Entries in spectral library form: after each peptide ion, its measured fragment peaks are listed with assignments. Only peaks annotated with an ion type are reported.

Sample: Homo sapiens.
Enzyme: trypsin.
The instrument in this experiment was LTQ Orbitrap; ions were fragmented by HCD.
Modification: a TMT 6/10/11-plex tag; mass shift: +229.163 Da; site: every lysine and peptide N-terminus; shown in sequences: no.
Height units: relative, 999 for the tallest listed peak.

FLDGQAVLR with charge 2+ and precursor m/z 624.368
```
112.087 (74) <immonium R-NH3>
120.081 (197) <immonium F>
158.092 (114) <y1-NH3>
175.119 (501) <y1>
230.170 (999) <intact tag>
257.125 (32) <int(GQA)>
271.177 (54) <y2-NH3>
288.203 (43) <y2>
349.243 (90) <a1>
370.245 (31) <y3-NH3>
372.152 (48) <int(DGQA)>
377.240 (109) <b1>
490.323 (47) <b2>
605.349 (157) <b3>
643.389 (396) <y6>
662.372 (56) <b4>
758.419 (48) <y7>
762.437 (49) <a5>
790.432 (229) <b5>
833.467 (35) <a6>
861.467 (202) <b6>
871.501 (76) <y8>
960.536 (49) <b7>
```
How sure: almost certain

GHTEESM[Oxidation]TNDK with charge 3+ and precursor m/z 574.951
```
110.071 (127) <immonium H>
203.103 (71) <int(TE-CO)>
212.629 (331) <b2 2+>
213.087 (52) <int(TE-H2O)>
230.170 (999) <intact tag>
231.098 (96) <int(TE)>
254.148 (509) <b3-H2O 2+>
263.153 (371) <b3 2+>
287.192 (227) <b1>
318.669 (376) <b4-H2O 2+>
327.674 (421) <b4 2+>
360.141 (51) <int(TEE)>
376.276 (961) <y1>
383.191 (127) <b5-H2O 2+>
392.196 (336) <b5 2+>
396.256 (241) <a2>
424.251 (787) <b2>
426.706 (564) <b6-H2O 2+>
435.711 (246) <b6 2+>
491.303 (524) <y2>
497.304 (100) <a3>
507.288 (84) <b3-H2O>
525.299 (223) <b3>
588.318 (173) <y3-NH3>
605.345 (510) <y3>
626.346 (153) <a4>
636.329 (53) <b4-H2O>
654.341 (405) <b4>
688.384 (60) <y4-H2O>
689.370 (70) <y4-NH3>
706.394 (396) <y4>
755.388 (191) <a5>
783.386 (224) <b5>
789.431 (91) <y5-CH4SO>
842.422 (92) <a6>
852.402 (116) <b6-H2O>
870.415 (77) <b6>
876.461 (124) <y6-CH4SO>
```
How sure: almost certain

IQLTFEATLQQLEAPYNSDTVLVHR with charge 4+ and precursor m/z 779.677
```
110.071 (477) <immonium H>
120.081 (999) <immonium F>
136.076 (202) <immonium Y>
155.082 (99) <int(AT-H2O)>
169.098 (87) <int(AP)>
173.092 (86) <int(AT)>
175.119 (319) <y1>
183.077 (82) <int(EA-H2O)>
187.144 (115) <int(LT-CO)>
197.129 (152) <int(LT-H2O)>
201.087 (66) <int(EA)>
214.156 (97) <int(QL-CO)>
215.139 (81) <int(LT)>
225.124 (119) <int(LE-H2O)>
230.171 (488) <intact tag>
233.129 (302) <int(PY-CO)>
242.150 (227) <int(QL)>
243.134 (164) <int(LE)>
249.124 (72) <int(TF)>
257.125 (105) <int(QQ)>
261.123 (119) <int(PY)>
277.118 (190) <int(FE)>
295.152 (71) <y2-NH3>
312.178 (238) <y2>
315.260 (71) <a1>
343.255 (171) <b1>
370.209 (85) <int(LQQ)>
375.167 (120) <int(PYN)>
411.248 (165) <y3>
471.313 (388) <b2>
524.330 (216) <y4>
584.398 (328) <b3>
623.400 (112) <y5>
650.838 (126) <y11 2+>
667.434 (285) <b4-H2O>
685.445 (620) <b4>
724.447 (262) <y6>
814.502 (73) <b5-H2O>
832.514 (272) <b5>
839.473 (117) <y7>
926.507 (238) <y8>
961.555 (436) <b6>
1023.521 (76) <y9-NH3>
1032.591 (253) <b7>
1040.548 (286) <y9>
1115.630 (302) <b8-H2O>
1133.639 (163) <b8>
1203.611 (200) <y10>
1283.648 (73) <y11-NH3>
1300.667 (517) <y11>
1371.704 (171) <y12>
1500.750 (75) <y13>
```
How sure: highly likely

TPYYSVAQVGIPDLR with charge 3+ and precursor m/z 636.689
```
136.076 (724) <immonium Y>
158.092 (87) <y1-NH3>
175.119 (410) <y1>
185.093 (80) <int(PD-CO)>
200.103 (135) <int(AQ)>
213.087 (136) <int(PD)>
230.171 (740) <intact tag>
233.129 (159) <int(PY-CO)>
261.124 (146) <int(PY)>
271.177 (95) <y2-NH3>
288.204 (999) <y2>
303.224 (61) <a1>
326.171 (70) <int(IPD)>
331.218 (374) <b1>
483.258 (160) <y4-NH3>
500.284 (173) <y4>
591.335 (455) <b3>
670.390 (359) <y6>
726.406 (87) <a4>
754.397 (247) <b4>
769.460 (159) <y7>
823.418 (459) <b5-H2O>
841.431 (406) <b5>
880.493 (69) <y8-NH3>
897.519 (66) <y8>
940.496 (111) <b6>
968.558 (62) <y9>
1011.535 (66) <b7>
```
How sure: almost certain

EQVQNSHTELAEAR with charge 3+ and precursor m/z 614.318
```
110.071 (999) <immonium H>
112.087 (55) <immonium R-NH3>
158.092 (101) <y1-NH3>
175.119 (267) <y1>
197.103 (60) <int(SH-CO)>
201.087 (49) <int(AE)>
225.098 (85) <int(SH)>
229.130 (89) <y2-NH3>
230.170 (182) <intact tag>
231.098 (57) <int(TE)>
239.114 (44) <int(HT)>
246.156 (449) <y2>
314.171 (35) <int(ELA)>
331.218 (40) <a1>
344.182 (37) <int(TEL)>
359.213 (163) <b1>
429.210 (32) <y4-NH3>
446.236 (101) <y4>
454.733 (61) <y8-H2O 2+>
459.278 (53) <a2>
487.272 (542) <b2>
526.770 (37) <b7 2+>
558.346 (135) <a3>
559.318 (165) <y5>
568.288 (52) <b8-H2O 2+>
577.294 (39) <b8 2+>
586.340 (345) <b3>
632.810 (44) <b9-H2O 2+>
641.815 (63) <b9 2+>
686.403 (48) <a4>
688.363 (213) <y6>
714.400 (278) <b4>
771.400 (40) <y7-H2O>
789.410 (440) <y7>
828.441 (210) <b5>
887.479 (86) <a6>
897.464 (73) <b6-H2O>
915.474 (154) <b6>
926.469 (103) <y8>
1013.501 (50) <y9>
1127.542 (59) <y10>
```
How sure: almost certain